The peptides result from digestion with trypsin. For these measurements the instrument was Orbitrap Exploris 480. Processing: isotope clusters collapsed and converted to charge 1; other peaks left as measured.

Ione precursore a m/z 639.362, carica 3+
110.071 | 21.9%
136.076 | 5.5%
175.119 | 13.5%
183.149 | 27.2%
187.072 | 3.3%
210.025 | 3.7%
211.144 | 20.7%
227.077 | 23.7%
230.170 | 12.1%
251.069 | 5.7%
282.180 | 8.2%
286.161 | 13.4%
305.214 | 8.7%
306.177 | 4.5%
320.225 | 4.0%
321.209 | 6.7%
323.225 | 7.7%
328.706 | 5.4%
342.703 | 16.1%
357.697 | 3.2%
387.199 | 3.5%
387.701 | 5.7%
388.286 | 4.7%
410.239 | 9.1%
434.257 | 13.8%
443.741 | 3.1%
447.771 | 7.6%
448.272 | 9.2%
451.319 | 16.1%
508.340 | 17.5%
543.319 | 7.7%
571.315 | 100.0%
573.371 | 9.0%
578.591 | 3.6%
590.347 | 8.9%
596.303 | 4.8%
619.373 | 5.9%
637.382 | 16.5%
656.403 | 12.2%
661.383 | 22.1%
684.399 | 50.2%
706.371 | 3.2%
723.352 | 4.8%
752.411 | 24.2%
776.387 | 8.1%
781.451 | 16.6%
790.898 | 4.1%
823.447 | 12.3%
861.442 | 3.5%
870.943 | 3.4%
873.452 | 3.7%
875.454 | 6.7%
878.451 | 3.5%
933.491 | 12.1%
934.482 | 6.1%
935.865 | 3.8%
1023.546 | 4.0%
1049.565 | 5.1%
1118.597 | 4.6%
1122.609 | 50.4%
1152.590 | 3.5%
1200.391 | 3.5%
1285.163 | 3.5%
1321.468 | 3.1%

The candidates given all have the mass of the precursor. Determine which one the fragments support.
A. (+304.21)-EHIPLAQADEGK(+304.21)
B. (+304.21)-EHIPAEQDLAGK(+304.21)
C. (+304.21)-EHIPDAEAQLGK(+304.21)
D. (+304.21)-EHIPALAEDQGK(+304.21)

(+304.21)-EHIPLAQADEGK(+304.21), option A. Number of matched b and y ions: 12 for A, 8 for B, 8 for C and 8 for D.

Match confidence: 99%
Annotation:
- 571.315: b2
- 684.399: b3
- 183.149: internal-IP-CO
- 752.411: y4
- 110.071: immonium H
- 211.144: internal-IP
- 508.340: y2
- 781.451: b4
- 637.382: y3
- 342.703: b3++
- 451.319: y1
- 434.257: b1
- 286.161: b2++
- 823.447: y5
- 656.403: a3
- 933.491: y6-H2O
- 410.239: internal-PLAQ
- 305.214: tag ion
- 282.180: internal-PLA
- 543.319: a2
- 447.771: b5++
- 934.482: y6-NH3
- 619.373: y3-H2O
- 596.303: internal-PLAQAD
- 1118.597: y8-NH3
- 187.072: internal-AD